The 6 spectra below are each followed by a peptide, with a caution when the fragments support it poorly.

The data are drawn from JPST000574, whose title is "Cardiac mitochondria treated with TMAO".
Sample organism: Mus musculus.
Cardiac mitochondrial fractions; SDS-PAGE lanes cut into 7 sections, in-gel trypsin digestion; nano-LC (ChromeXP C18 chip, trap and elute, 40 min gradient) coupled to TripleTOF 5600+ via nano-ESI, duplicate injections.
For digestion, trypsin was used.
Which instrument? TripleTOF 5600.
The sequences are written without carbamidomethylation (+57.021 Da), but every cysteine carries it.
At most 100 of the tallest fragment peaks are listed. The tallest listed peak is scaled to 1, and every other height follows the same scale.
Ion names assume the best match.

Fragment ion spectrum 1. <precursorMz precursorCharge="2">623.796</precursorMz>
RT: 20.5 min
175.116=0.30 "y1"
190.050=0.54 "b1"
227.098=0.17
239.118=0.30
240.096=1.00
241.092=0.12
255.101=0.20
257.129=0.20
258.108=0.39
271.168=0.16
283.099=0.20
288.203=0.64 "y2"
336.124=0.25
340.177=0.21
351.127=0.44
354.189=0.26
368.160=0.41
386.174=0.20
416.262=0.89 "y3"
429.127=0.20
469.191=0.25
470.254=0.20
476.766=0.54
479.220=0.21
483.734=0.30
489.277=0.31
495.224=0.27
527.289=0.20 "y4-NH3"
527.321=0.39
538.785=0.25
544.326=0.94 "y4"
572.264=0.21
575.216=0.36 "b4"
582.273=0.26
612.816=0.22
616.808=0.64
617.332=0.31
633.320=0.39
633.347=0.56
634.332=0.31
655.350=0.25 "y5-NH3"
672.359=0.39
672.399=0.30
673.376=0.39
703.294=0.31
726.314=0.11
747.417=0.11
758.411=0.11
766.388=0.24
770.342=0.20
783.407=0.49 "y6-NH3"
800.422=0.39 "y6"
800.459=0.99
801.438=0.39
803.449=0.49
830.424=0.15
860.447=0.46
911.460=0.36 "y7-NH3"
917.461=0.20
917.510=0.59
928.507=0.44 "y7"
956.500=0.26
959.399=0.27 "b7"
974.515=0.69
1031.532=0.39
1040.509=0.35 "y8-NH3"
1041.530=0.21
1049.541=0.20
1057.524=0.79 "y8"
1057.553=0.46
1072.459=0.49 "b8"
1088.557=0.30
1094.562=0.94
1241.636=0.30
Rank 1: [+42.0106]-M[+15.9949]EQQQQQLR [99%]

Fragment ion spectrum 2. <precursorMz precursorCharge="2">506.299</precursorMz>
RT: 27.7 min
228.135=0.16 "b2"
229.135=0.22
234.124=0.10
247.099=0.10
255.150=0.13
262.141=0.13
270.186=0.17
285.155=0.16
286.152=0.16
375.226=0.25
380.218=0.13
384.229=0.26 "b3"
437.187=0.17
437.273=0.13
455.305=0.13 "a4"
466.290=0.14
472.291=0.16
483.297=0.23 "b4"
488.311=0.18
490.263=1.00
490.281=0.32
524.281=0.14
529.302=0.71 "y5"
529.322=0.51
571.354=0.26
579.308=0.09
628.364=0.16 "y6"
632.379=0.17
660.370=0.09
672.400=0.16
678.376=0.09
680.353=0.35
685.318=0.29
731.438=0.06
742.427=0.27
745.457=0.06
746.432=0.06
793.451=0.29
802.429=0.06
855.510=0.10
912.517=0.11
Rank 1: QVRVEGPVK [75%]

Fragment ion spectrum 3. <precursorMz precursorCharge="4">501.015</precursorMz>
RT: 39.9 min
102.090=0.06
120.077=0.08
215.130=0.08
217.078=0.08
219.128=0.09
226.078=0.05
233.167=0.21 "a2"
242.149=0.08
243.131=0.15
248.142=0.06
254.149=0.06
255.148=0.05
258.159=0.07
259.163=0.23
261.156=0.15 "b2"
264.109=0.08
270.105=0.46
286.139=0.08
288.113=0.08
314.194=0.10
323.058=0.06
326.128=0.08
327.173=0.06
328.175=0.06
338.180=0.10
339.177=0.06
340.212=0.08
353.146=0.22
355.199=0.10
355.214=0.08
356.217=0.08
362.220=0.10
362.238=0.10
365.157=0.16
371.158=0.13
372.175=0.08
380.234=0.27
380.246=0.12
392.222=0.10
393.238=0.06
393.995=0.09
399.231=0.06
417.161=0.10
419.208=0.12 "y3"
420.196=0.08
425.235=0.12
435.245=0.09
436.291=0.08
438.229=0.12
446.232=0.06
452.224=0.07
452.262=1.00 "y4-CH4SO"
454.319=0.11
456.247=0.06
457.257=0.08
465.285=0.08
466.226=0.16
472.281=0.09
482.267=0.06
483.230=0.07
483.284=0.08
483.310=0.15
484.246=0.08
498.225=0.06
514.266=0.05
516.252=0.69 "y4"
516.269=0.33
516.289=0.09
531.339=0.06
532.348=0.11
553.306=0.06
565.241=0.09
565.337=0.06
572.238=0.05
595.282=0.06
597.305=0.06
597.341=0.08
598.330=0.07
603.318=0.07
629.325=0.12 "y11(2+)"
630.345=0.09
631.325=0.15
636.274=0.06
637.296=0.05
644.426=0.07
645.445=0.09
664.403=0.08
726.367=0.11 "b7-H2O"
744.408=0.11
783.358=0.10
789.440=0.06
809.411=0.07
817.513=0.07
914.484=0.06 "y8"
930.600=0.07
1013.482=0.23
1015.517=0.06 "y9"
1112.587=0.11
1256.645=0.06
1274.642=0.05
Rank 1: IFPGDTILETGEVIPPM[+15.9949]R [90%]

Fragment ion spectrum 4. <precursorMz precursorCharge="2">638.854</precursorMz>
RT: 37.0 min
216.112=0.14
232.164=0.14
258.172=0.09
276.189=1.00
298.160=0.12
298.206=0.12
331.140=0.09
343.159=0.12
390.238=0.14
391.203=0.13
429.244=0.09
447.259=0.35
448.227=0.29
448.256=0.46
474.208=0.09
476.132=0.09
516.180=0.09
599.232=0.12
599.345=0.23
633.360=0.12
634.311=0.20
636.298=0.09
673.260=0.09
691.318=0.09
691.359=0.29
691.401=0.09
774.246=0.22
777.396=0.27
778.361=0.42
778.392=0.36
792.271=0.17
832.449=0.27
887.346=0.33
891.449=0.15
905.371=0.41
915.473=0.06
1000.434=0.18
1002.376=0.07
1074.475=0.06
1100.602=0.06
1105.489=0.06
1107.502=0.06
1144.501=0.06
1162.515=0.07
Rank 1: no peptide assigned

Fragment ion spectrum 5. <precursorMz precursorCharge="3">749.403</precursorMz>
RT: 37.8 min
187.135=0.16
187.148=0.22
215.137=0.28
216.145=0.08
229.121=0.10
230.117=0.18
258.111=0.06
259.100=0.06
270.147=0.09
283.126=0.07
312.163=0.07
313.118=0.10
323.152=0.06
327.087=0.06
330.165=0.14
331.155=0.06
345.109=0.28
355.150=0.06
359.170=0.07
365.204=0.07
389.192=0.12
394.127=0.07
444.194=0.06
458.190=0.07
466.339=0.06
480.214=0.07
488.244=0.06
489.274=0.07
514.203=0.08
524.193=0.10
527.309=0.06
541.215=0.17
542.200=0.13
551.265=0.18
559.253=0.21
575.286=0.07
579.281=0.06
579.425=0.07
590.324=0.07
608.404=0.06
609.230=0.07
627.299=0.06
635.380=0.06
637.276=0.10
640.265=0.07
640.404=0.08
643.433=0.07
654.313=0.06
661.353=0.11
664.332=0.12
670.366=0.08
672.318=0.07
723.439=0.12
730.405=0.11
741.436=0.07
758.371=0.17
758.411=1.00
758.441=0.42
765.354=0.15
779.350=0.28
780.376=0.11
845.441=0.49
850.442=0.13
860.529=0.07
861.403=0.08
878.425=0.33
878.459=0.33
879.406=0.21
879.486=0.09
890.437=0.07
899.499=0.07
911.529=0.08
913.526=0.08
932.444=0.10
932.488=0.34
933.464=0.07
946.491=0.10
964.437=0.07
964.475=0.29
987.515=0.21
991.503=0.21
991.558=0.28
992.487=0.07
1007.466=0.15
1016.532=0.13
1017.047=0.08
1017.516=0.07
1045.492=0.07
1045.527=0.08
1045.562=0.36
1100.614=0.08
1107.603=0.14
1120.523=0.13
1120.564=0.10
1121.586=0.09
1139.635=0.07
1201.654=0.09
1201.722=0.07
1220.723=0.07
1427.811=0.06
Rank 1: no reliable match

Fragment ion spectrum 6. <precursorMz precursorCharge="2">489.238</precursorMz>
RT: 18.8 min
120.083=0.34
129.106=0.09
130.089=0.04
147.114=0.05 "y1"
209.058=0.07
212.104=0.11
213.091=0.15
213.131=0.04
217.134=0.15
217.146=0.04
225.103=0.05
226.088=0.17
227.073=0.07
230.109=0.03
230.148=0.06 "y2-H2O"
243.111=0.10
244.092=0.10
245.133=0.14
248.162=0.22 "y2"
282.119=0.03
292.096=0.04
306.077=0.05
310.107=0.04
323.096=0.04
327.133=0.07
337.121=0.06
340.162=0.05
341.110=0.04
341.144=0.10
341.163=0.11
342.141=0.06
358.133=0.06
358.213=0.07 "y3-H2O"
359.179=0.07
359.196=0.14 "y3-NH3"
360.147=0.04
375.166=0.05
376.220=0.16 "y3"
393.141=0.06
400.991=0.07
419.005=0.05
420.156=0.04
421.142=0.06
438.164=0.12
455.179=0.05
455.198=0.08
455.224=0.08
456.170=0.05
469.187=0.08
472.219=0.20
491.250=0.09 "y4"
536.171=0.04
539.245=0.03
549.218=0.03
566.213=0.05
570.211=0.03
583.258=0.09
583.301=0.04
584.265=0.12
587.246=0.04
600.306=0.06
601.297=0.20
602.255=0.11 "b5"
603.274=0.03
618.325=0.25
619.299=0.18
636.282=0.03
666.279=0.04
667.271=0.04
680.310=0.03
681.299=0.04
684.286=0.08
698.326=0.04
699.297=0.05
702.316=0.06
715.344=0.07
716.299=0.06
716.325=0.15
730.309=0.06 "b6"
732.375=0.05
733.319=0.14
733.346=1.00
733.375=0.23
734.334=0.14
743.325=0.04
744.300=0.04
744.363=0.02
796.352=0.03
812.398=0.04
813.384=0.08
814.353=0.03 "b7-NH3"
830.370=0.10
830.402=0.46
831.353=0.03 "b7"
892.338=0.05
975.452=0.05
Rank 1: NCVLDQTK [30%]